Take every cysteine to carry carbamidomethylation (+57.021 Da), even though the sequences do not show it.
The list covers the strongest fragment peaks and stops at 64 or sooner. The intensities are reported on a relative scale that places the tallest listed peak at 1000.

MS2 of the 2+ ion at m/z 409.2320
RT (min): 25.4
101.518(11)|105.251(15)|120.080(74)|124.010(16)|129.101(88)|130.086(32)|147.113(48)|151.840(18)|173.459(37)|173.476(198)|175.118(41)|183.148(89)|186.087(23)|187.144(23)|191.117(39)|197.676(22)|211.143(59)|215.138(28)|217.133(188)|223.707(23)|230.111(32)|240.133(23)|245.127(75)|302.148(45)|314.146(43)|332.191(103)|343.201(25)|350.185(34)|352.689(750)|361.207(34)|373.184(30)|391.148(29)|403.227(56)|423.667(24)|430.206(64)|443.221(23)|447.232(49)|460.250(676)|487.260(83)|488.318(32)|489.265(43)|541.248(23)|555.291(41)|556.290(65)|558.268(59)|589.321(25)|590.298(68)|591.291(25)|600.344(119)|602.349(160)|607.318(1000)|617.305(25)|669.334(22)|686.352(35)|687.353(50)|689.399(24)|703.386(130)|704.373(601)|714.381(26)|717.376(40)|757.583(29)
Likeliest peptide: LPFGAGQK, secure
Modified residues: none | Share of listed intensity explained: 71% | Bonds covered: 6 of 7 | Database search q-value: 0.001 | Source protein: Arginase (SJAG_03398, B6K445) | Organism: Schizosaccharomyces japonicus | Neutral mass: 816.449 Da | Order taken from the database: G6-Q7
Identified fragments: 120.080 Imm-F; 129.101 y1-H2O; 130.086 y1-NH3; 147.113 y1; 183.148 a2; 186.087 GQ internal; 211.143 b2; 217.133 PF-CO internal; 245.127 PF internal; 302.148 PFG internal; 314.146 GAGQ internal; 332.191 y3; 352.689 y7 2+; 373.184 PFGA internal; 403.227 y4; 430.206 PFGAG internal; 443.221 y5-NH3; 460.250 y5; 558.268 PFGAGQ internal; 590.298 y6-NH3; 607.318 y6; 704.373 y7

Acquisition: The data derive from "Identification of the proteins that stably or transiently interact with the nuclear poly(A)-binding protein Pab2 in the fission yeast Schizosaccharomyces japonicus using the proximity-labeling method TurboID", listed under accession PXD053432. The sample was taken from Schizosaccharomyces japonicus. Cells lysed in RIPA buffer; biotinylated proteins captured on streptavidin beads, trypsin-digested, desalted on SOLAµ plates; label-free nanoLC-MS/MS (Easy-nLC 1200, 60-min C18 gradient) on Orbitrap Fusion; MaxQuant search. Recorded for this sample: material: vegetative cells; genotype: Pab2-TurboID fusion; treatment: bait: Pab2-TurboID proximity labeling; extract: streptavidin enrichment of biotinylated proteins. The digestion used trypsin. The instrument was Orbitrap Fusion, and the fragmentation method was HCD.